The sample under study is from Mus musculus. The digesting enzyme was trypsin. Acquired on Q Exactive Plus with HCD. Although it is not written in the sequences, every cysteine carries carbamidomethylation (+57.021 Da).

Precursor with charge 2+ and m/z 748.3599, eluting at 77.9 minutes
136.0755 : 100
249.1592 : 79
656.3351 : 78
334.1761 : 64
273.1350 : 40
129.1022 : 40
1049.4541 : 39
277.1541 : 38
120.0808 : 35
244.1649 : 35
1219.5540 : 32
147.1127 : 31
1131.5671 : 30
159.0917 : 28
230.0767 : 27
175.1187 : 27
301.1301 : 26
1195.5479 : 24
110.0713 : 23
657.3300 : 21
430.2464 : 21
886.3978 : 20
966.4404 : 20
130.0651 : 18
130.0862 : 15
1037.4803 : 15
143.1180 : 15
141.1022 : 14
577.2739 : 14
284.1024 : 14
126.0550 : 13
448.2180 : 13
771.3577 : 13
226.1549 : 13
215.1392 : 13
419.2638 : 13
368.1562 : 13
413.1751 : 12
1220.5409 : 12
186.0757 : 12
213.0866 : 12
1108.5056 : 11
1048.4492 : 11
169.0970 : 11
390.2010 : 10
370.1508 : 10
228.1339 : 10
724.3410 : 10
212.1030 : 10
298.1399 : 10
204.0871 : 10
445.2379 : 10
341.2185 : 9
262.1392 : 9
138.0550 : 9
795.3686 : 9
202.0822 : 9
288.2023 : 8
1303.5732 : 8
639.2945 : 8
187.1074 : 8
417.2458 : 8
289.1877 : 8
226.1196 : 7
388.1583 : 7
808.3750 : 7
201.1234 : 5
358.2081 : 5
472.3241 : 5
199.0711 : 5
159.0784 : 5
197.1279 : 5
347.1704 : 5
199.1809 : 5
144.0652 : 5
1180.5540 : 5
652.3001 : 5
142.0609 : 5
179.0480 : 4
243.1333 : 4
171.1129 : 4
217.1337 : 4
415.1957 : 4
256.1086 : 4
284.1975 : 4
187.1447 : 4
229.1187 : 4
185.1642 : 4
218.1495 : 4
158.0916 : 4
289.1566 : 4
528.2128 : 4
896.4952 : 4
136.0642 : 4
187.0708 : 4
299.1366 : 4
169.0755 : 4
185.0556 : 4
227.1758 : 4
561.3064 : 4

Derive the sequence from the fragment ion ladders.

The precursor ion at m/z 748.3599 carries charge 2+, so its neutral mass is 1494.705 Da.

Reading the y ions from the C-terminus, with water plus a proton (19.018) as the start:
y1 147.1127: +128.0949 = K
y2 244.1649: +97.0522 = P
y3 358.2081: +114.0432 = N
y4 445.2379: +87.0298 = S
y6 656.3351: +211.0972 = a gap that may be N + P (this step gives no order)
y7 771.3577: +115.0226 = D
y8 886.3978: +115.0401 = perhaps D
y9 1049.4541: +163.0563 = Y
y11 1219.5540: +170.0999 = a gap that may be A + V, or G + L/I (this step gives no order)
Spacing between the final y ion and MH+: 276.16 = a gap that may be L/I + Y (this step gives no order)

b series | from N-terminus | start H+ (1.007):
b2 277.1541: +276.1468 = a gap that may be L/I + Y (this step gives no order)
b3 334.1761: +57.0220 = G

Between the cleavages of b 334.1761 and y 1049.4541, by the precursor mass: 113.09 = L/I

These singly charged ions give only part of the sequence: [276.1468 Da]GLY[115.0401 Da]D[211.0972 Da]SNPK. I and L are not distinguished.

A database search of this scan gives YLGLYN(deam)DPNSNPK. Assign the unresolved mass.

- YL: calculated 276.147, observed 276.1468
- N(deam): calculated 115.027, observed 115.0401
- PN: calculated 211.096, observed 211.0972
The peptide's calculated mass is 1494.699 Da.

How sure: confident, 99%
Explained peaks: y1-H2O 129.1022; y1-NH3 130.0862; imm Y 136.0755; y1 147.1127; y2-H2O 226.1549; y2 244.1649; a2 249.1592; b2 277.1541; internal LGL 284.1975; internal PNS 299.1366; b3 334.1761; y3 358.2081; internal PNSN 413.1751; y4 445.2379; y6 656.3351; y7 771.3577; y8 886.3978; y9 1049.4541; y11 1219.5540